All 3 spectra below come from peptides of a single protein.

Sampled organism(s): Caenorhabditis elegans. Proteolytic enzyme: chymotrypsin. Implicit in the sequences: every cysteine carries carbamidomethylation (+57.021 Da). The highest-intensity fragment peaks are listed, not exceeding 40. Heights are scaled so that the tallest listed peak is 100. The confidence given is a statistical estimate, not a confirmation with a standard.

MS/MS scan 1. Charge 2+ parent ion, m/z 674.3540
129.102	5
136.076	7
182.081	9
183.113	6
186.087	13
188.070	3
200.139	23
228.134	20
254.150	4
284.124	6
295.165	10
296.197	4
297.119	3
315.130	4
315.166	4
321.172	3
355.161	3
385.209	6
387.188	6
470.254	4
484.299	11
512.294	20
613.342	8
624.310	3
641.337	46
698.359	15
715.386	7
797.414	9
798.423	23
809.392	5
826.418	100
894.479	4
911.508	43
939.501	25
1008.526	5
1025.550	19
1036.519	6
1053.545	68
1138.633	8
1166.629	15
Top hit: RNQLEGQINLY (confident)
Fragment assignments:
129.102	5	unassigned
136.076	7	imm. Y
182.081	9	y1
183.113	6	unassigned
186.087	13	internal GQ
188.070	3	unassigned
200.139	23	internal IN-CO
228.134	20	internal IN
254.150	4	unassigned
284.124	6	unassigned
295.165	10	y2
296.197	4	unassigned
297.119	3	internal EGQ-H2O
315.130	4	internal EGQ
315.166	4	unassigned
321.172	3	b5++
355.161	3	unassigned
385.209	6	unassigned
387.188	6	unassigned
470.254	4	b8++
484.299	11	a4
512.294	20	b4
613.342	8	a5
624.310	3	b5-NH3
641.337	46	b5
698.359	15	b6
715.386	7	unassigned
797.414	9	unassigned
798.423	23	a7
809.392	5	b7-NH3
826.418	100	b7
894.479	4	unassigned
911.508	43	a8
939.501	25	b8
1008.526	5	unassigned
1025.550	19	a9
1036.519	6	b9-NH3
1053.545	68	b9
1138.633	8	a10
1166.629	15	b10

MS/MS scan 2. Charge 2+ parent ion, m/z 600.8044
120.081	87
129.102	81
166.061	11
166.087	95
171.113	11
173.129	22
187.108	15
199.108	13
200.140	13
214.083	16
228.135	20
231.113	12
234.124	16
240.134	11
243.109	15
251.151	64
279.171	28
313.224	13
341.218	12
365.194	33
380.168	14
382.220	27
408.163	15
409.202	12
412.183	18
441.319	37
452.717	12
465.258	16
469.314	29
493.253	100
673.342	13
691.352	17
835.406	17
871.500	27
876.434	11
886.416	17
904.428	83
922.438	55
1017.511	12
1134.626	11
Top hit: IHNQPTSGSLF (confident)
Fragment assignments:
120.081	87	imm. F
129.102	81	unassigned
166.061	11	unassigned
166.087	95	y1
171.113	11	internal PT-CO
173.129	22	unassigned
187.108	15	unassigned
199.108	13	internal PT
200.140	13	unassigned
214.083	16	unassigned
228.135	20	unassigned
231.113	12	unassigned
234.124	16	unassigned
240.134	11	unassigned
243.109	15	internal NQ
251.151	64	b2
279.171	28	y2
313.224	13	unassigned
341.218	12	unassigned
365.194	33	b3
380.168	14	internal HNQ
382.220	27	unassigned
408.163	15	unassigned
409.202	12	b8-H2O++
412.183	18	unassigned
441.319	37	unassigned
452.717	12	b9-H2O++
465.258	16	a4
469.314	29	unassigned
493.253	100	b4
673.342	13	b6-H2O
691.352	17	b6
835.406	17	b8
871.500	27	unassigned
876.434	11	unassigned
886.416	17	unassigned
904.428	83	b9-H2O
922.438	55	b9
1017.511	12	b10-H2O
1134.626	11	unassigned

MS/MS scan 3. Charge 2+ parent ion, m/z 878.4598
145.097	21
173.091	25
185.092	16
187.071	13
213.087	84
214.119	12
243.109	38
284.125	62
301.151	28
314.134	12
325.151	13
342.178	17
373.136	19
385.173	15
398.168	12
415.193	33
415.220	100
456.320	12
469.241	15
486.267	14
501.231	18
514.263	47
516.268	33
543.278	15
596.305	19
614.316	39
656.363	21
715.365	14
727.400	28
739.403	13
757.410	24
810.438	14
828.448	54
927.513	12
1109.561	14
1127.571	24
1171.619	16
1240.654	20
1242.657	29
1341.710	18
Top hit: TAQNVAGDEKILTPDAL (confident)
Fragment assignments:
145.097	21	a2
173.091	25	b2
185.092	16	internal PD-CO
187.071	13	internal DA
213.087	84	internal PD
214.119	12	internal NV
243.109	38	internal QN
284.125	62	b3-NH3
301.151	28	b3
314.134	12	internal TPD
325.151	13	unassigned
342.178	17	internal QNV
373.136	19	internal AGDE
385.173	15	internal TPDA
398.168	12	b4-NH3
415.193	33	b4
415.220	100	y4
456.320	12	internal KILT
469.241	15	unassigned
486.267	14	a5
501.231	18	unassigned
514.263	47	b5
516.268	33	y5
543.278	15	unassigned
596.305	19	unassigned
614.316	39	unassigned
656.363	21	unassigned
715.365	14	unassigned
727.400	28	unassigned
739.403	13	unassigned
757.410	24	unassigned
810.438	14	unassigned
828.448	54	unassigned
927.513	12	unassigned
1109.561	14	b11-H2O
1127.571	24	b11
1171.619	16	y11
1240.654	20	b12
1242.657	29	y12
1341.710	18	b13

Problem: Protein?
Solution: Bifunctional glyoxylate cycle protein (icl-1, Q10663).

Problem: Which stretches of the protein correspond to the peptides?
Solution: TAQNVAGDEKILTPDAL (446-462), RNQLEGQINLY (561-571), IHNQPTSGSLF (614-624).

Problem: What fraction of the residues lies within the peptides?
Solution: Of 968 residues, they cover 39 (4%).